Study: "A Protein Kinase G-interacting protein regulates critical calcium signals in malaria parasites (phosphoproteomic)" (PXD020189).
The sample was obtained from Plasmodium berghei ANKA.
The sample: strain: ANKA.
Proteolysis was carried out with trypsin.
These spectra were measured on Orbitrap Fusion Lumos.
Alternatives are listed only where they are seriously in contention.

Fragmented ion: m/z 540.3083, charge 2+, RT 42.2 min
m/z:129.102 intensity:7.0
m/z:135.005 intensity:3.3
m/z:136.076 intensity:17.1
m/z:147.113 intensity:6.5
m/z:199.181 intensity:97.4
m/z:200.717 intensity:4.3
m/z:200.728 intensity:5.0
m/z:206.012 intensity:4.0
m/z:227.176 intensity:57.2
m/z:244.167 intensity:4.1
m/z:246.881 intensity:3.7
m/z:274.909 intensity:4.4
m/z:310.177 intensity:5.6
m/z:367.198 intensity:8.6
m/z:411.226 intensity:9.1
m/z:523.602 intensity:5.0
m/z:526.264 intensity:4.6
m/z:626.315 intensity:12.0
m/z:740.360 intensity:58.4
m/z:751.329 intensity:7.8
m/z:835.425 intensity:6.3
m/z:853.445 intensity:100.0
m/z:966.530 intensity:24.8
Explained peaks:
m/z 147.113: y1
m/z 310.177: y2
m/z 411.226: y3
m/z 626.315: y5
m/z 740.360: y6
m/z 853.445: y7
m/z 966.530: y8
m/z 227.176: b2
m/z 129.102: y1-H2O
m/z 199.181: a2
m/z 136.076: Imm-Y
Best match: ILINSQTYK - 99%
Molecular formula: C49H82N12O15 | Share of listed intensity explained: 87% | Bond coverage: 7 of 8 | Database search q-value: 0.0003 | Species: Plasmodium berghei | Observed mass: 1078.602 Da